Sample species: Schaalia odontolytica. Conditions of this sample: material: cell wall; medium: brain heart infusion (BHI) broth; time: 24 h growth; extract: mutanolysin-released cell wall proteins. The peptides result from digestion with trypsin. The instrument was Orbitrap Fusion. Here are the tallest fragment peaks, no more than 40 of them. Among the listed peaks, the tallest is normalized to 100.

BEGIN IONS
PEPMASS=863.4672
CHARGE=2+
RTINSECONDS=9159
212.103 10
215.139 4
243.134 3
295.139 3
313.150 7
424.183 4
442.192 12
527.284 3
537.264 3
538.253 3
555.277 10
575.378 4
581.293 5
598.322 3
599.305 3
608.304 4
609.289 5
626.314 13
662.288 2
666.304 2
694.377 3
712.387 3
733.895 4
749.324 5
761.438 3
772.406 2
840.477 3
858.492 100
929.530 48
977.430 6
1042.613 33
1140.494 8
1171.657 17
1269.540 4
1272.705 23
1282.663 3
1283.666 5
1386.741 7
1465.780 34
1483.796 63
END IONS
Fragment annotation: int PN (212.103), a(2) (215.139), b(2) (243.134), int PNT-H2O (295.139), int PNT (313.150), int EPNT (442.192), a(5) (527.284), b(5)-H2O (537.264), b(5)-NH3 (538.253), b(5) (555.277), y(5) (575.378), int PGETLT (599.305), int PNTELA (626.314), b(6)-H2O (666.304), y(14)-NH3++ (733.895), y(7) (761.438), y(8)-H2O (840.477), y(8) (858.492), y(9) (929.530), y(10) (1042.613), y(11) (1171.657), y(12) (1272.705), y(13) (1386.741), y(14)-H2O (1465.780), y(14) (1483.796)
Peptide matches:
- LEPNTELAPGETLTIK	0.99
PTMs: none
Elemental formula: C76H128N18O27
Calculated monoisotopic mass: 1724.9196 Da
Error: +0.1 ppm
Cleavages seen: 9 of 15
Neutral mass: 1724.920 Da
Cleavage: one end was not made by the enzyme
Order not shown by the fragments: L1-E2, G10-E11, T12-K16